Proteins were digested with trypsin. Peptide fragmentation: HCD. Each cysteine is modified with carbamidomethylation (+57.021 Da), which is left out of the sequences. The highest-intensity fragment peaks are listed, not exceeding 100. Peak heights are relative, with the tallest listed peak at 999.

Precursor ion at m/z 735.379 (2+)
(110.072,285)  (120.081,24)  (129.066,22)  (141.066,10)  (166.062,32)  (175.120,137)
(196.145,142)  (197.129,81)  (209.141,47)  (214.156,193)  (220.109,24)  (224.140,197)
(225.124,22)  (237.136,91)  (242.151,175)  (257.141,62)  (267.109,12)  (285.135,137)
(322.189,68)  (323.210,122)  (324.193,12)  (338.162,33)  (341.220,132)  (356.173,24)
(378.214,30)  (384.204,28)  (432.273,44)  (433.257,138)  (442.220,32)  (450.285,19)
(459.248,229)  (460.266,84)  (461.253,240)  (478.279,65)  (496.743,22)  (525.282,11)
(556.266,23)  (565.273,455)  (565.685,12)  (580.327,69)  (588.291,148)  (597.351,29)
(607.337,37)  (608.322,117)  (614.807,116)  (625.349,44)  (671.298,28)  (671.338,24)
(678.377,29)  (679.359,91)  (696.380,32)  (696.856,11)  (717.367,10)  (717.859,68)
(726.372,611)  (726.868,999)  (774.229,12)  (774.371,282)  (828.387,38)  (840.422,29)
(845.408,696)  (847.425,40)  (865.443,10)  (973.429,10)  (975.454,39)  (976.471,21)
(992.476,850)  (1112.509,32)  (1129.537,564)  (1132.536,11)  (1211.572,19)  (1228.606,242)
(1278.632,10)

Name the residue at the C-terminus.
Arginine, written R.

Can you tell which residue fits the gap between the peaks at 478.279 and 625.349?
The gap equals 147.070 and corresponds to phenylalanine (F), which has a residue mass of 147.068.

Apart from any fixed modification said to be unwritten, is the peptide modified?
No.

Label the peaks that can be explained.
175.120 is y1, 322.189 is y2, 459.248 is y3, 588.291 is y4, 774.371 is y5, 845.408 is y6, 992.476 is y7, 496.743 is y7++, 1129.537 is y8, 565.273 is y8++, 1228.606 is y9, 614.807 is y9++, 242.151 is b2, 341.220 is b3, 478.279 is b4, 625.349 is b5, 696.380 is b6, 442.220 is y3-NH3, 828.387 is y6-NH3, 975.454 is y7-NH3, 1112.509 is y8-NH3, 556.266 is y8-H2O++, 1211.572 is y9-NH3, 224.140 is b2-H2O, 225.124 is b2-NH3, 323.210 is b3-H2O, 324.193 is b3-NH3, 460.266 is b4-H2O, 461.253 is b4-NH3, 607.337 is b5-H2O, 608.322 is b5-NH3, 678.377 is b6-H2O, 679.359 is b6-NH3, 865.443 is b7-NH3, 214.156 is a2, 450.285 is a4, 597.351 is a5, 726.372 is parent-H2O++, 726.868 is parent-NH3++, 209.141 is internal VH-CO, 237.136 is internal VH, 257.141 is internal HF-CO, 267.109 is internal EH, 285.135 is internal HF, 356.173 is internal HFA, 384.204 is internal VHF, 110.072 is immonium H, 120.081 is immonium F

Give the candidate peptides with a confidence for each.
QLVHFAWEHFR 0.99

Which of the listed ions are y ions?
y1, y2, y3, y4, y5, y6, y7, y8 and y9.